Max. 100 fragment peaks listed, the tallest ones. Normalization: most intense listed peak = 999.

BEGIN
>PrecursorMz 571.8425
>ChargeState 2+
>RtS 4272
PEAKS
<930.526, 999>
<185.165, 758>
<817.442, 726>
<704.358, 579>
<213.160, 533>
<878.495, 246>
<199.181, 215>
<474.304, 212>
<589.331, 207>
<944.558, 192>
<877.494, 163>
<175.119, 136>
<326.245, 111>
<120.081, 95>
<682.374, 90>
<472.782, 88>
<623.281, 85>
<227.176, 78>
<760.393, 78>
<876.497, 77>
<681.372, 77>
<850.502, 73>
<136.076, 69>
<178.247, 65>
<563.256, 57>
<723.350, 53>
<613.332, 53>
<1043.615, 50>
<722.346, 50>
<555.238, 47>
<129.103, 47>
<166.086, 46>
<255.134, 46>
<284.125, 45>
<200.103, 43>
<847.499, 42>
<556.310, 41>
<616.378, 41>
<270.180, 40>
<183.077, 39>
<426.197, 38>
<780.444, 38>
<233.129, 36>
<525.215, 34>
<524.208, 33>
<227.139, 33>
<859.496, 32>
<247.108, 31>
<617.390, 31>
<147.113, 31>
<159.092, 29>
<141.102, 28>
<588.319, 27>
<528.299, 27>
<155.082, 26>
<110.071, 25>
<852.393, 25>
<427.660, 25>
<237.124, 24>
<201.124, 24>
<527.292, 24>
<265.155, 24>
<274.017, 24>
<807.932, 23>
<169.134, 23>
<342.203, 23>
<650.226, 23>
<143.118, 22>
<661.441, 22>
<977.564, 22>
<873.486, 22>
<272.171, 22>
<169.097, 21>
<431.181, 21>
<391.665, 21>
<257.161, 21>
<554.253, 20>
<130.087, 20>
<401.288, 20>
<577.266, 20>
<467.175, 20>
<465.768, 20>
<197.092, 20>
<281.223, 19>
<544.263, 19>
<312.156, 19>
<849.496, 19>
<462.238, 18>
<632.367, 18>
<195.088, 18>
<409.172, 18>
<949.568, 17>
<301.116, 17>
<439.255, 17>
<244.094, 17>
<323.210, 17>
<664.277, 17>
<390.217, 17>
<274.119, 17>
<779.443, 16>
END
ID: VIIIDDSLVR
Posterior probability: 0.99
Also possible: none found
PTMs: none; Elemental formula: C51H91N13O16; Precursor error: -0.2 ppm; Measured neutral mass: 1141.670 Da
Fragment assignments: 175.119: y1 | 185.165: a2 | 199.181: internal-II-CO | 201.124: internal-SL | 213.160: b2 | 227.176: internal-II | 257.161: y2-NH3 | 326.245: b3 | 342.203: internal-IID | 431.181: internal-IDDS | 465.768: y8++ | 474.304: y4 | 589.331: y5 | 704.358: y6 | 817.442: y7 | 930.526: y8 | 1043.615: y9
Probable co-eluting peptide: HGEEAVVLPYTNIIR (3+), giving 195.088: b2 | 401.288: y3 | 524.208: b5 | 616.378: y5 | 623.281: b6 | 722.346: b7 | 779.443: y6 | 876.497: y7

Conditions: The sample was taken from Moorella thermoacetica ATCC 39073. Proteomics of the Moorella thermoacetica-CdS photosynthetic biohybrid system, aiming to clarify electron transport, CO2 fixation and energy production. Sample details: strain: ATCC 39073. The sample was digested using trypsin. Measured on Orbitrap Fusion Lumos (HCD).